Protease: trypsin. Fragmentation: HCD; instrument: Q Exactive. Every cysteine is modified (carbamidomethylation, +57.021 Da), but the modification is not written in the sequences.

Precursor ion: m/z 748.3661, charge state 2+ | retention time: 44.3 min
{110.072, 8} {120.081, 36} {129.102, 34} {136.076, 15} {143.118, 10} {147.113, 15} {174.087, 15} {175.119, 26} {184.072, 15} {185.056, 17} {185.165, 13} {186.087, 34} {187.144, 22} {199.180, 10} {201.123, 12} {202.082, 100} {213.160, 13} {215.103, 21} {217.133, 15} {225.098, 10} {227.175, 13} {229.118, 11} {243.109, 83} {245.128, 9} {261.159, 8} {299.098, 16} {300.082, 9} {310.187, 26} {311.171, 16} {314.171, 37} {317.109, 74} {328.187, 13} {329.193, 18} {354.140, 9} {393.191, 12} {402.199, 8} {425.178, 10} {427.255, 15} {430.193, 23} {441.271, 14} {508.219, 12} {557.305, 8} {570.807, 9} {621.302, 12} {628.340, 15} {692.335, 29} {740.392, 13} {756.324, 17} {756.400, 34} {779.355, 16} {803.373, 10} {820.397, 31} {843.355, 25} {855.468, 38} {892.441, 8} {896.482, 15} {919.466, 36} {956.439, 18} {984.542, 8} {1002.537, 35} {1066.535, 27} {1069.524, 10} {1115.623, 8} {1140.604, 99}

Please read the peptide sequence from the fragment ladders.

The precursor has m/z 748.3661 and charge 2+, which gives a neutral mass of 1494.718 Da.

Series: y; read from: C-terminus; start: water plus a proton (19.018):
y1 175.119: +156.101 = R
y3 393.191: +218.072 = possibly A + M(+15.99), or M + S
y4 508.219: +115.028 = D
y5 621.302: +113.083 = L/I
y6 692.335: +71.033 = A
y7 820.397: +128.062 = Q
y8 919.466: +99.069 = V
y9 1066.535: +147.069 = F
The whole peptide (MH+) lies 429.19 above the last y ion, matching an open gap

Series: b; read from: N-terminus; start: a proton (1.007):
b2 202.082: +201.075 = possibly N + S
b3 317.109: +115.027 = D
b4 430.193: +113.084 = L/I

That gives {201.075}DLFVQALD{218.072}R; these steps do not settle the rest. Mass does not tell L from I, so L stands for either.

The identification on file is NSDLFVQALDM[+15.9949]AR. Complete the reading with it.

NS accounts for the 201.075 gap (calc. 201.075).
M[+15.9949]A accounts for the 218.072 gap (calc. 218.073).
The whole peptide comes to 1494.714 Da, against 1494.718 measured.

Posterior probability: 0.99
Fragment matches:
175.119	y1 +R
393.191	y3 +M[+15.9949]A
508.219	y4 +D
621.302	y5 +L
692.335	y6 +A
820.397	y7 +Q
919.466	y8 +V
1066.535	y9 +F
202.082	b2 +NS
317.109	b3 +D
430.193	b4 +L
329.193	y3-CH4SO
557.305	y5-CH4SO
628.340	y6-CH4SO
803.373	y7-NH3
855.468	y8-CH4SO
1002.537	y9-CH4SO
1115.623	y10-CH4SO
184.072	b2-H2O
185.056	b2-NH3
299.098	b3-H2O
300.082	b3-NH3
174.087	a2
402.199	a4
120.081	F immonium
Probable second peptide in the scan: ANGIPFGVSITYTR/2 at m/z 748.40, with b2 186.087, b3 243.109, y6 740.392, b8 756.400, y8 896.482, y10 1140.604